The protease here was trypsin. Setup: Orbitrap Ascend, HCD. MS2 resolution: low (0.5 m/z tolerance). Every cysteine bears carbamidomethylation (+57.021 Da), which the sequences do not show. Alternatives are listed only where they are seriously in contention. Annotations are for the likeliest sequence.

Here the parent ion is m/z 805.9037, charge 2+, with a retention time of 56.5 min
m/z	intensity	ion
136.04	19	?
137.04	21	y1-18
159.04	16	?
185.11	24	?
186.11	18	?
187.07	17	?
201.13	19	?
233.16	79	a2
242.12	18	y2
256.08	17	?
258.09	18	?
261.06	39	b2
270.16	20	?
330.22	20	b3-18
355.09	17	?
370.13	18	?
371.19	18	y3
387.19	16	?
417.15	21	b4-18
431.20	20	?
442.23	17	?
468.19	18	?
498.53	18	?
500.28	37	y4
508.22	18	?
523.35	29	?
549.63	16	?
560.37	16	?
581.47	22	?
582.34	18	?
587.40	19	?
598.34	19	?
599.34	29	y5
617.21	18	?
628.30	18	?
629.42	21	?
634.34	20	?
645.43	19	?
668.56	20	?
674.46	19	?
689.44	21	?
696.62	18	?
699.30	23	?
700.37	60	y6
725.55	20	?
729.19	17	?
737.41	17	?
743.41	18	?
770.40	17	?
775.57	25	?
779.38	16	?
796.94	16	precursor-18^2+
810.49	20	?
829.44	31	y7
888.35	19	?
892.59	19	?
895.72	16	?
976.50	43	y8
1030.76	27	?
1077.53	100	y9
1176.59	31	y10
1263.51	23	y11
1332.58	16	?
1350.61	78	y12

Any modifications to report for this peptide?
Yes. The peptide carries the following: a heavy SILAC label on K14.

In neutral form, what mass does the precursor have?
The neutral mass is 1609.793 Da, from (m/z − 1.00728) × 2.

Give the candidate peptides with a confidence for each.
  LFSSVTFETVEESK[Label:13C(6)15N(2)] [0.99]

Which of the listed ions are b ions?
b2.